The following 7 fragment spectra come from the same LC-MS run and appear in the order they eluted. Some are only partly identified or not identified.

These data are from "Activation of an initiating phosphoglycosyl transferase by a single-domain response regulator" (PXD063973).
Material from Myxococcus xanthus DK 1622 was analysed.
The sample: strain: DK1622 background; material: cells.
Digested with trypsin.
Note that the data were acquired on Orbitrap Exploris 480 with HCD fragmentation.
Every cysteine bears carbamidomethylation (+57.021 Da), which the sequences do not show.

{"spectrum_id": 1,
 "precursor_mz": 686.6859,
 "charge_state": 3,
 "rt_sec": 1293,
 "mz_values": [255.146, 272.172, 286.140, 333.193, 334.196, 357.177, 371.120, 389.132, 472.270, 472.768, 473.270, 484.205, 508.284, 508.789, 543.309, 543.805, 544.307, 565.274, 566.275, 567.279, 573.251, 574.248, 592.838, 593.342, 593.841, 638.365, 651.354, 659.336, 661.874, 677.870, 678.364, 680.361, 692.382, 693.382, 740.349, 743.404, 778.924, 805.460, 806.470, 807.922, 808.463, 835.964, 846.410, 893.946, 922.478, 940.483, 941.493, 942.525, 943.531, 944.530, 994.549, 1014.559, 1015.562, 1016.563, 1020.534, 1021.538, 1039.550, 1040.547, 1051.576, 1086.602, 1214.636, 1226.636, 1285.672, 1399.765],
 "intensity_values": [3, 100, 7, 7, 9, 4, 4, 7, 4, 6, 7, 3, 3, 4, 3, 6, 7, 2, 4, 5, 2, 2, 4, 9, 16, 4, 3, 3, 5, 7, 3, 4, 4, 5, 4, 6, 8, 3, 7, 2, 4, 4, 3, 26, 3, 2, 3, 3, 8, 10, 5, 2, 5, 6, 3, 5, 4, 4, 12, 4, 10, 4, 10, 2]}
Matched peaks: 272.17 (y2+ +PR) | 661.87 (y12++) | 743.40 (y13++ +Y) | 778.92 (y14++ +A) | 389.13 (b4+) | 573.25 (b6+ +LA) | 893.95 (b17++) | 255.15 (y2-NH3+) | 371.12 (b4-H2O+) | 484.21 (b5-H2O+) | 638.37 (internal PVGLRD)
Hits:
1) GDDTLAYGPMKPVGLRDPR | probable, 90%
Calculated monoisotopic mass: 2057.0364 Da

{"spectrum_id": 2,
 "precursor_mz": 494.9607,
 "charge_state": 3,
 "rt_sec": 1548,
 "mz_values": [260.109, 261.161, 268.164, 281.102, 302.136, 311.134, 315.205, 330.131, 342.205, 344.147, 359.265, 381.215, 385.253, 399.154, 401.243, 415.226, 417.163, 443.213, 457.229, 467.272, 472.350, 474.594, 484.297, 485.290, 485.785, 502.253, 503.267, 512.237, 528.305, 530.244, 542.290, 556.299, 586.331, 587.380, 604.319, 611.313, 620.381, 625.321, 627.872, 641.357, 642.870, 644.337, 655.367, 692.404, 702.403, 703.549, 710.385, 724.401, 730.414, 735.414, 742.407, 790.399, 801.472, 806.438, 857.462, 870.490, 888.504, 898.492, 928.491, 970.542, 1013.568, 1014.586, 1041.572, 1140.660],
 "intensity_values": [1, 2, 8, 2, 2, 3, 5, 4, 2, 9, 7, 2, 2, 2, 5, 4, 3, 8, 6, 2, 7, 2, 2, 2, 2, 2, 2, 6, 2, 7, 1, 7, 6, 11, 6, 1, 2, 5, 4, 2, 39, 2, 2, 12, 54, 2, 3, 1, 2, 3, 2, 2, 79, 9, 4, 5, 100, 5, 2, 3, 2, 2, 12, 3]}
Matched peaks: 315.21 (y3+ +APK) | 586.33 (y10++) | 642.87 (y11++ +L) | 692.40 (y12++ +V) | 528.31 (b9++)
Hits:
1) VVLVRDPEFLAPK | probable, 90%
Calculated monoisotopic mass: 1481.8606 Da

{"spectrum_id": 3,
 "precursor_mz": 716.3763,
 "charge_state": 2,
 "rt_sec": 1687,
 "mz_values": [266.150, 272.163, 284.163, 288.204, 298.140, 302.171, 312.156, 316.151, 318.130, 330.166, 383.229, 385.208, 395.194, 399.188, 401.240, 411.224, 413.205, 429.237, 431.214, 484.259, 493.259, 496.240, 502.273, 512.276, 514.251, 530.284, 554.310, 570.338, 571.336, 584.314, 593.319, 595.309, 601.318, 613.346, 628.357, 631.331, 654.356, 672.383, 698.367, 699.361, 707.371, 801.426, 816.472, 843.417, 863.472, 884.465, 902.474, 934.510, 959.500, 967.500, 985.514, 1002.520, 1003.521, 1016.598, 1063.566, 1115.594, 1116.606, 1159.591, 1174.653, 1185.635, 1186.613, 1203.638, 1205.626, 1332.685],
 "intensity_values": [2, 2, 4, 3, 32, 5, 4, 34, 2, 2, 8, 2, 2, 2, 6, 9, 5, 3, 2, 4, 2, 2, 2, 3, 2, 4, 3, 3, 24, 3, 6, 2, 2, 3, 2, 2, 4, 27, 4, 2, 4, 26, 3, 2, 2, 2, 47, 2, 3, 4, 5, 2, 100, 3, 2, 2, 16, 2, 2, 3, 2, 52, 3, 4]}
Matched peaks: 288.20 (y2+ +LR) | 571.34 (y4+ +PW) | 672.38 (y5+ +T) | 801.43 (y6+ +E) | 902.47 (y7+ +T) | 1003.52 (y8+ +T) | 1116.61 (y9+ +I) | 1203.64 (y10+ +S) | 1332.69 (y11+ +E) | 316.15 (b3+ +VES) | 429.24 (b4+ +I) | 530.28 (b5+ +T) | 631.33 (b6+ +T) | 554.31 (y4-NH3+) | 884.47 (y7-H2O+) | 985.51 (y8-H2O+) | 493.26 (y8-H2O++) | 1185.64 (y10-H2O+) | 1186.61 (y10-NH3+) | 593.32 (y10-H2O++) | 298.14 (b3-H2O+) | 411.22 (b4-H2O+) | 512.28 (b5-H2O+) | 843.42 (b8-H2O+) | 401.24 (a4+) | 707.37 (parent-H2O++) | 284.16 (internal SIT-H2O) | 302.17 (internal SIT) | 312.16 (internal ESI-H2O) | 330.17 (internal ESI) | 431.21 (internal ESIT)
Hits:
1) VESITTETPWLR | secure, 99%
Calculated monoisotopic mass: 1430.7405 Da

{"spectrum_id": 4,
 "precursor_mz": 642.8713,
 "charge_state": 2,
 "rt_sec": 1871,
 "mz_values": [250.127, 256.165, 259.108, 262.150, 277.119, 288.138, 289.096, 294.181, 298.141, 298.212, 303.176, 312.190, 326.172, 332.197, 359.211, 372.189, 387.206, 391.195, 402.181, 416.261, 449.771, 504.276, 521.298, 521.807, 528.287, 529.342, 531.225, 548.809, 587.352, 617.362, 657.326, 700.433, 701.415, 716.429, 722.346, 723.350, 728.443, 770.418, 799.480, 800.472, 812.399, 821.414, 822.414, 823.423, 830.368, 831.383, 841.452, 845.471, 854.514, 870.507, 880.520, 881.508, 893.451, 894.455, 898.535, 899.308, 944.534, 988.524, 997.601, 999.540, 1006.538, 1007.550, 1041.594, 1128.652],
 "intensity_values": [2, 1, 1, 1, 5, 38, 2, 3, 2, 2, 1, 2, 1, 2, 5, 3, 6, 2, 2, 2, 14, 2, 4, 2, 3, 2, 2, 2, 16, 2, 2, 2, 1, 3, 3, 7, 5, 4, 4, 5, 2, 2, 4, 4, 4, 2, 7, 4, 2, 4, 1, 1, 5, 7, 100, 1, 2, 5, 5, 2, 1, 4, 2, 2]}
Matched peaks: 587.35 (y5+) | 700.43 (y6+ +I) | 898.54 (y8+ +PT) | 449.77 (y8++) | 997.60 (y9+ +V) | 1128.65 (y10+ +M) | 288.14 (b3+ +GVM) | 387.21 (b4+ +V) | 880.52 (y8-H2O+) | 881.51 (y8-NH3+) | 359.21 (a4+) | 294.18 (internal PTI-H2O) | 312.19 (internal PTI)
Hits:
1) GVMVPTIPTLTR | probable, 90%
Calculated monoisotopic mass: 1283.7271 Da

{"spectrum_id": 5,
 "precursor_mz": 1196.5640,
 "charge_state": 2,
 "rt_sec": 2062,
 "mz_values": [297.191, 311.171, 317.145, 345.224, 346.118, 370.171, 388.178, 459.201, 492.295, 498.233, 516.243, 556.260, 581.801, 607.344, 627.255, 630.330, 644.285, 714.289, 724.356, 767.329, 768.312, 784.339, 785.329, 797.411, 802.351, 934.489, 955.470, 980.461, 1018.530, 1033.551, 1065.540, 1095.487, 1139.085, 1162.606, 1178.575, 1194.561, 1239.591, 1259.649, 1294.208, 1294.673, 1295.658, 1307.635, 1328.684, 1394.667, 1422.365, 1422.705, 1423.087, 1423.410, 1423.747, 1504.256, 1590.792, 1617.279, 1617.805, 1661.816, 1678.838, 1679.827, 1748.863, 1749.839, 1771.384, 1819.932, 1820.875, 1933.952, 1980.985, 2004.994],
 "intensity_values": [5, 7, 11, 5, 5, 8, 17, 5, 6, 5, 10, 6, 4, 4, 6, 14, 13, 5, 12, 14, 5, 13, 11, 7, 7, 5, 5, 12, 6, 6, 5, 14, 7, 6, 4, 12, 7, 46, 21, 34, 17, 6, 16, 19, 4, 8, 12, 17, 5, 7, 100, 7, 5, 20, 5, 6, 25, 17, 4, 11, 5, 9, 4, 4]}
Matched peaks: 345.22 (y3+ +AVR) | 492.30 (y4+ +F) | 980.46 (y8+) | 1095.49 (y9+ +D) | 1194.56 (y10+ +V) | 1307.64 (y11+ +L) | 1394.67 (y12+ +S) | 1590.79 (y14+ +PV) | 1661.82 (y15+ +A) | 1748.86 (y16+ +S) | 1819.93 (y17+ +A) | 1933.95 (y18+ +N) | 2004.99 (y19+ +A) | 459.20 (b4+) | 644.29 (b6+ +NA) | 802.35 (b8+ +SA) | 627.26 (b6-NH3+) | 714.29 (b7-NH3+) | 784.34 (b8-H2O+) | 785.33 (b8-NH3+) | 346.12 (internal CAN)
Hits:
1) NLCANASAPVSLVDNVCDFAVR | probable, 90%
Calculated monoisotopic mass: 2391.1311 Da

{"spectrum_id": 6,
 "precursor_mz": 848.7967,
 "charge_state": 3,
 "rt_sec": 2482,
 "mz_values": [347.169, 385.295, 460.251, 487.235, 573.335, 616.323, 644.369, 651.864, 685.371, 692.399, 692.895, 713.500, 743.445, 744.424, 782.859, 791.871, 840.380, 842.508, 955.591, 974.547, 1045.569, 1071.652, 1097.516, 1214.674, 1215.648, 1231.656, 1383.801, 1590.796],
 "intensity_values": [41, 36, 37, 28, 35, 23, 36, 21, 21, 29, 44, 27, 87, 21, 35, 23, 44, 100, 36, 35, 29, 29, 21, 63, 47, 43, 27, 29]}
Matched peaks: 347.17 (y3+ +GDR) | 460.25 (y4+ +L) | 573.34 (y5+ +L) | 644.37 (y6+ +A) | 743.45 (y7+ +V) | 842.51 (y8+ +V) | 955.59 (y9+ +I) | 1214.67 (y12+ +GSD) | 974.55 (b9+) | 1045.57 (b10+ +A) | 1231.66 (b12+ +EG) | 616.32 (b12++) | 685.37 (b14-H2O++)
Hits:
1) SNQLAHPLIAEGVGSDIVVALLGDR | probable, 90%
Calculated monoisotopic mass: 2543.3708 Da

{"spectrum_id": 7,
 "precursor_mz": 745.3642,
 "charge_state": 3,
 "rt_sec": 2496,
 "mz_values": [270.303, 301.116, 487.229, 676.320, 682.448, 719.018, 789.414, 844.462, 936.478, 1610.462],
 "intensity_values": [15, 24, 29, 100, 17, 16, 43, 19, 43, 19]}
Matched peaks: 676.32 (y6+) | 789.41 (y7+ +L) | 936.48 (y8+ +F) | 301.12 (b3+ +DAN)
Hits:
1) DANLENDTLLAQFLGMNQAR | uncertain, 60%
2) none of these | uncertain, 40%